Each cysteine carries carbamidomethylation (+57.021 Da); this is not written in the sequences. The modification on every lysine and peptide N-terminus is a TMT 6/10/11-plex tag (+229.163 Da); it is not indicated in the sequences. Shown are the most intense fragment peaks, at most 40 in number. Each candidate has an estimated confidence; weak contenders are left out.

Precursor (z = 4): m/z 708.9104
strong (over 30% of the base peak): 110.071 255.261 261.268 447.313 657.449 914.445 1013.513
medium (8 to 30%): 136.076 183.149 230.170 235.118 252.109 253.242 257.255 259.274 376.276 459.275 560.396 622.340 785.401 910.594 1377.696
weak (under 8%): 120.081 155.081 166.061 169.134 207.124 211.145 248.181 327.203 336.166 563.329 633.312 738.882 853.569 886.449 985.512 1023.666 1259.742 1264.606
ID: TQYYEVHNIVVPHIGPVPIAK
ID confidence: 0.99
Modifications: only the fixed ones
Calculated mass: 2831.6104 Da
Precursor error: +0.8 ppm
Backbone bonds with an ion: 15 of 20
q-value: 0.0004
Protein's organism: Mytilus galloprovincialis
Residues whose order the peaks leave open: T1-Q2, H7-N8, V11-H13, P16-V17
Assigned peaks: imm(H) at 110.071; imm(Y) at 136.076; internal GP at 155.081; internal PI-CO at 183.149; internal PH-CO at 207.124; internal PI at 211.145; whole tag at 230.170; internal PH at 235.118; internal HN at 252.109; internal NIV at 327.203; y1 at 376.276; y2 at 447.313; b2 at 459.275; y3 at 560.396; b3 at 622.340; y4 at 657.449; b10++ at 738.882; b4 at 785.401; y6 at 853.569; a5 at 886.449; y7 at 910.594; b5 at 914.445; a6 at 985.512; b6 at 1013.513; y8 at 1023.666; b8 at 1264.606; b9 at 1377.696

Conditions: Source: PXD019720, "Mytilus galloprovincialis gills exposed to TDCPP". Species of origin: Mytilus galloprovincialis. Experimental condition: run type: fraction series; material: gills; mixed conditions: control, solvent control (acetone) and TDCPP 10 µg/L at 7 and 28 days; extract: high pH reversed-phase peptide fraction; fraction: fraction 8. Proteins were cut into peptides with trypsin. Which instrument? LTQ Orbitrap Elite.